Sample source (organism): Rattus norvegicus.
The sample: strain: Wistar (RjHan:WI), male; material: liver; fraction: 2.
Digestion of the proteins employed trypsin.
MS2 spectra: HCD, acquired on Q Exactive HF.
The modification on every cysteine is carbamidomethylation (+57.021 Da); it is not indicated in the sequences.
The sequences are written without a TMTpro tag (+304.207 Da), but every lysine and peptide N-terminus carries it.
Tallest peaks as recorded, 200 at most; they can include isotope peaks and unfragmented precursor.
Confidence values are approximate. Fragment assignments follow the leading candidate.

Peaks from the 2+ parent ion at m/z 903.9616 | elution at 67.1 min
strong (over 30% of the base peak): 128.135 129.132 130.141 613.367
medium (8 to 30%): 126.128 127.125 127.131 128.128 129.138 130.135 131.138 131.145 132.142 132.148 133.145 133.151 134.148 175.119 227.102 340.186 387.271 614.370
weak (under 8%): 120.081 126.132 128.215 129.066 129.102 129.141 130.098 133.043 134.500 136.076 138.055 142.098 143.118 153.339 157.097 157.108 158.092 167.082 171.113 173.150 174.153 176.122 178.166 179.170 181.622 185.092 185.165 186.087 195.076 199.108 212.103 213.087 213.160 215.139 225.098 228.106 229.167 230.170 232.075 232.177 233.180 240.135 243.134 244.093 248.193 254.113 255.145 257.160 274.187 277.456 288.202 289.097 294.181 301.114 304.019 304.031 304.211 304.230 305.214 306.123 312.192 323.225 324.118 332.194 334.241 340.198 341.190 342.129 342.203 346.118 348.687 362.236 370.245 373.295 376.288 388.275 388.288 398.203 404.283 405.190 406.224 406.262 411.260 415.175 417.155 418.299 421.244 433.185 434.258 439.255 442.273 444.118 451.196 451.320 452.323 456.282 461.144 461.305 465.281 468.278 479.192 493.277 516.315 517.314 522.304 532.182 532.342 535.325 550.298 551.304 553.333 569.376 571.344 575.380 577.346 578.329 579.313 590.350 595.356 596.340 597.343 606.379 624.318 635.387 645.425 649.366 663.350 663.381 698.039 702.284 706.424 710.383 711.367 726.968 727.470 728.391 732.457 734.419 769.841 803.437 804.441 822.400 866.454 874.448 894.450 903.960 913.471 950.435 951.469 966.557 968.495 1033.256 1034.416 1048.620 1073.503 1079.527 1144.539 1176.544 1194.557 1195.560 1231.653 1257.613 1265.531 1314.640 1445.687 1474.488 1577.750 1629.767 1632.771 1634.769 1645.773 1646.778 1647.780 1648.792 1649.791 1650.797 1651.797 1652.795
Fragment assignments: 175.12: y1, 274.19: y2, 387.27: y3, 516.32: y4, 613.37: y5, 728.39: y6, 913.47: y8, 1073.50: y9, 1144.54: y10, 1314.64: y12, 1445.69: y13, 362.24: b1, 493.28: b2, 550.30: b3, 663.38: b4, 734.42: b5, 894.45: b6, 951.47: b7, 1079.53: b8, 1194.56: b9, 157.11: y1-H2O, 158.09: y1-NH3, 257.16: y2-NH3, 370.25: y3-NH3, 595.36: y5-H2O, 596.34: y5-NH3, 710.38: y6-H2O, 711.37: y6-NH3, 1176.54: b9-H2O, 334.24: a1, 465.28: a2, 522.30: a3, 635.39: a4, 706.42: a5, 866.45: a6, 903.96: parent^2, 143.12: internal GL-CO, 171.11: internal GL, 185.09: internal DP-CO, 185.17: internal LV-CO, 186.09: internal GQ, 199.11: internal PE-CO, 213.09: internal DP, 213.16: internal LV, 215.14: internal EL-CO, 227.10: internal PE, 232.08: internal AC, 243.13: internal EL, 244.09: internal QD, 289.10: internal ACG, 301.11: internal GQD, 324.12: internal DPE-H2O, 340.19: internal PEL, 342.13: internal DPE, 342.20: internal ELV, 346.12: internal CGQ, 417.16: internal ACGQ, 439.26: internal PELV, 461.14: internal CGQD, 133.04: immonium C(cam), 305.21: intact tag, 126.13: reporter, 126.13: reporter, 127.13: reporter, 127.13: reporter, 128.13: reporter, 128.14: reporter, 129.13: reporter, 129.14: reporter, 129.14: reporter, 130.14: reporter, 130.14: reporter, 131.14: reporter, 131.15: reporter, 132.14: reporter, 132.15: reporter, 133.15: reporter, 133.15: reporter, 134.15: reporter, 176.12: y1 M+1, 228.11: internal PE M+1, 341.19: internal PEL M+1, 388.28: y3 M+1, 517.31: y4 M+1, 551.30: b3 M+1, 597.34: y5-NH3 M+1, 614.37: y5 M+1, 1195.56: b9 M+1
Peptide call: GMGLACGQDPELVR, 0.99
Modifications: only the fixed ones | Molecular formula: C69[13C]7H128N20[15N]2O24S2 | Theoretical neutral mass: 1805.9089 Da | Mass error: -0.1 ppm | Intensity explained: 87% | Bonds covered: 13 of 13 | Precursor neutral mass: 1805.909 Da